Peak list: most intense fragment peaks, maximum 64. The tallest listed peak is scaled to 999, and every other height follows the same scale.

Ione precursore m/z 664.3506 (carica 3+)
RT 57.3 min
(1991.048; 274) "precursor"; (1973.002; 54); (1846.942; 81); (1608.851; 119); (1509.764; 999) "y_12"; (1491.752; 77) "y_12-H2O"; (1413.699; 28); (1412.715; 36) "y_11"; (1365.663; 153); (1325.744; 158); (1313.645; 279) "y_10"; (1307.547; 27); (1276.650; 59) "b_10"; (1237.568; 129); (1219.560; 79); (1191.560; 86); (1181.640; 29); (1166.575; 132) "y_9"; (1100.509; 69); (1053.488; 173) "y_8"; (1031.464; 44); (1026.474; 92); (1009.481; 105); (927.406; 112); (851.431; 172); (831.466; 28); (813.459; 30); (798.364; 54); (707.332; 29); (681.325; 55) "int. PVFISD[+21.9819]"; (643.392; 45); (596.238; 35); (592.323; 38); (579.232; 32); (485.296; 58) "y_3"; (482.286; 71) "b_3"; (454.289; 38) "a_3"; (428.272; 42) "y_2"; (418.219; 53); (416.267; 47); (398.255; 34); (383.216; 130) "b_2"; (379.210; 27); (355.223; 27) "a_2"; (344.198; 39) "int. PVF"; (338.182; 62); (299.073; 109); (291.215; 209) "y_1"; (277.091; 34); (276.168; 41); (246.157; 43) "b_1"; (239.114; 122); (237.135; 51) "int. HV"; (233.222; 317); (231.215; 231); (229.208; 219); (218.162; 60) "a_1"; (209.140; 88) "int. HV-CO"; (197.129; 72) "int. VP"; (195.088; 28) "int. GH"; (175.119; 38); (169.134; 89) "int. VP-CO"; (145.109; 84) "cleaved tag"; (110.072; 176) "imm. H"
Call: [+144.1021]-THVPVFISDNMVGHK[+144.1021] and a sodium ion in place of a proton (+21.982 Da), position not fixed by the fragments
Estimated probability: 90%
Not ruled out: none close
Neutral mass: 1990.030 Da

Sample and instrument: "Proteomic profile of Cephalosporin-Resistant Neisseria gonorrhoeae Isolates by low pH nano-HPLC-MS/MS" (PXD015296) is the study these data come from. The sample was sourced from Neisseria gonorrhoeae. Sample conditions: material: cells; medium: GC agar; time: 20 h growth; extract: whole-cell lysate, tryptic peptides; itraq channels: reference strain ATCC 49226 (114) and three cephalosporin-resistant clinical isolates (115, 116, 117). Protein cleavage by trypsin. Measured on Q Exactive.